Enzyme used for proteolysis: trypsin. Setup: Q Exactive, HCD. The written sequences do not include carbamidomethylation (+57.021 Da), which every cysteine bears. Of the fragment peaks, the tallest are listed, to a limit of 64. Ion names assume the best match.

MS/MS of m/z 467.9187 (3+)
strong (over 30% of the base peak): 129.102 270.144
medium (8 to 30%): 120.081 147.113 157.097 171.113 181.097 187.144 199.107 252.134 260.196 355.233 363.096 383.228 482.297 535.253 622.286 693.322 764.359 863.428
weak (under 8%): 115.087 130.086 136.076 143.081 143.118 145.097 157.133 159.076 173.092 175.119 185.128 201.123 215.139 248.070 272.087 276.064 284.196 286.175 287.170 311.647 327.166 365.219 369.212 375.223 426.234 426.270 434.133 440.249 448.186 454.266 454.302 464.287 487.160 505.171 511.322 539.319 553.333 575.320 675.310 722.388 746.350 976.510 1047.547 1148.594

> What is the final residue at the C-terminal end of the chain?
Lysine, i.e. K.

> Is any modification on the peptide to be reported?
Nope.

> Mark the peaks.
147.11 → y1 +K
260.20 → y2 +I
375.22 → y3 +D
535.25 → y4 +C
622.29 → y5 +S
311.65 → y5²⁺
693.32 → y6 +A
764.36 → y7 +A
863.43 → y8 +V
976.51 → y9 +I
1047.55 → y10 +A
1148.59 → y11 +T
157.10 → b2 +GV
426.23 → b5 +PTA
539.32 → b6 +I
130.09 → y1-NH3
675.31 → y6-H2O
746.35 → y7-H2O
129.10 → a2
511.32 → a6
115.09 → int(AA-CO)
143.08 → int(AA)
143.12 → int(VA-CO)
145.10 → int(TA-CO)
157.13 → int(AI-CO)
159.08 → int(AS)
171.11 → int(VA)
173.09 → int(TA)
181.10 → int(PT-H2O)
185.13 → int(AI)
199.11 → int(PT)
248.07 → int(SC)
252.13 → int(PTA-H2O)
270.14 → int(PTA)
276.06 → int(CD)
284.20 → int(AIV)
286.18 → int(TAI)
355.23 → int(AIVA)
363.10 → int(SCD)
369.21 → int(VPTA)
383.23 → int(PTAI)
434.13 → int(ASCD)
482.30 → int(PTAIV)
553.33 → int(PTAIVA)

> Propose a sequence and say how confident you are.
GVPTAIVAASCDIK (99%)

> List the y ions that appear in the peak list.
y1, y2, y3, y4, y5, y6, y7, y8, y9, y10 and y11.

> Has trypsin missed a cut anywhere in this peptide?
None.

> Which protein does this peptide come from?
Glycerol-3-phosphate dehydrogenase [NAD(P)+] (gpsA, A3DE75, Acetivibrio thermocellus), residues 145 to 158.

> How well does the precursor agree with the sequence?
The calculated value is m/z 467.9184, and the resulting error is +0.7 ppm.